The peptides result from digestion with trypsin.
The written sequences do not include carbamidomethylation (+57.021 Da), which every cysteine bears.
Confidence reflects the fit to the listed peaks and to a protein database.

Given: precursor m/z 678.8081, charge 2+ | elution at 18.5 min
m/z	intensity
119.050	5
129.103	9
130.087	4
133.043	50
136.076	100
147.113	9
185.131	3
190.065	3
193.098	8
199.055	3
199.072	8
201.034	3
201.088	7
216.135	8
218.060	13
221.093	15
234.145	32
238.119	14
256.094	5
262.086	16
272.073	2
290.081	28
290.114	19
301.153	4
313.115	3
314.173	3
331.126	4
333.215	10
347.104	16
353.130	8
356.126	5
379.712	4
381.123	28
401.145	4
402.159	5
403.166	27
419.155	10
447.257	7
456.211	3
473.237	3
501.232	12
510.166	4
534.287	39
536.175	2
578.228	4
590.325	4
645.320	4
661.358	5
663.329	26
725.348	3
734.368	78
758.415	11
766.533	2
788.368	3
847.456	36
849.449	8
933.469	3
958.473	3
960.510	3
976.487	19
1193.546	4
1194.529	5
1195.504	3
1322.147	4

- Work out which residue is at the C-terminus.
  K, lysine.

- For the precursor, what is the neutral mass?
  In daltons, 1355.602, from (m/z − 1.00728) × 2.

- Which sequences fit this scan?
  YGCELAESNVSK - 99%

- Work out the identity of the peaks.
  147.113 [y1 +K], 234.145 [y2 +S], 333.215 [y3 +V], 447.257 [y4 +N], 534.287 [y5 +S], 663.329 [y6 +E], 734.368 [y7 +A], 847.456 [y8 +L], 976.487 [y9 +E], 1193.546 [y11 +GC], 221.093 [b2 +YG], 381.123 [b3 +C], 510.166 [b4 +E], 129.103 [y1-H2O], 130.087 [y1-NH3], 216.135 [y2-H2O], 645.320 [y6-H2O], 193.098 [a2], 353.130 [a3], 185.131 [int LA], 190.065 [int GC-CO], 201.088 [int AE], 218.060 [int GC], 262.086 [int CE-CO], 290.081 [int CE], 301.153 [int SNV], 313.115 [int ESN-H2O], 314.173 [int ELA], 331.126 [int ESN], 347.104 [int GCE], 402.159 [int AESN], 403.166 [int CEL], 133.043 [immonium C(cam)], 136.076 [immonium Y]